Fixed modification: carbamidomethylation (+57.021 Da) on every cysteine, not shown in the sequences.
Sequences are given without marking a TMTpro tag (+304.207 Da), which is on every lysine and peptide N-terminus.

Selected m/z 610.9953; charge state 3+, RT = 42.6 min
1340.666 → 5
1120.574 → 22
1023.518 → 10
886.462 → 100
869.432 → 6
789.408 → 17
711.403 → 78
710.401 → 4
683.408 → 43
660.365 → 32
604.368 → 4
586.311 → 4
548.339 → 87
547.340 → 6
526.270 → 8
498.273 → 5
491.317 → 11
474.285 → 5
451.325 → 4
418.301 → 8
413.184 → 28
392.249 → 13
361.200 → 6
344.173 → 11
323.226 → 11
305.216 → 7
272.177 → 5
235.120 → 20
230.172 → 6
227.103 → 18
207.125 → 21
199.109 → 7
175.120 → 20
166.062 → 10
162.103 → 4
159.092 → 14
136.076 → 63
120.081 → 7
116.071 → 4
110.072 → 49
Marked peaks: imm. H at 110.072 | imm. Y at 136.076 | imm. W at 159.092 | y1 at 175.120 | PE-28 internal at 199.109 | PH-28 internal at 207.125 | PE internal at 227.103 | PH internal at 235.120 | intact tag at 305.216 | y2-17 at 344.173 | y2 at 361.200 | b1 at 392.249 | PEW internal at 413.184 | y3 at 474.285 | b2 at 491.317 | PEWI internal at 526.270 | b3 at 548.339 | b8^2 at 586.311 | y4 at 660.365 | a4 at 683.408 | b4 at 711.403 | y5 at 789.408 | y6-17 at 869.432 | y6 at 886.462 | y7 at 1023.518 | y8 at 1120.574 | y10 at 1340.666
Proposed peptides: {"SVGYPHPEWIWR": "99%"}
Modified residues: only the fixed ones | Chemical formula: C82[13C]7H124N20[15N]2O20 | Mass error: +5.6 ppm | Cleavages seen: 11 of 11 | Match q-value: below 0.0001 | Source protein: Neuroplastin (Nptn, P97300) | Protein's organism: Mus musculus | Neutral mass: 1829.964 Da

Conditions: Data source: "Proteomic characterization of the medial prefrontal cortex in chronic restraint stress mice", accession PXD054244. Organism of origin: Mus musculus. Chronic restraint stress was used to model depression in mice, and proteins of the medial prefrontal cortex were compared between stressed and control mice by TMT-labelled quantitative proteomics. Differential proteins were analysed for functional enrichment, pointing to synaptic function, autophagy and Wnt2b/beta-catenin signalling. The sample: material: medial prefrontal cortex. The proteins underwent trypsin digestion. The mass spectrometer used for acquisition was Orbitrap Fusion Lumos.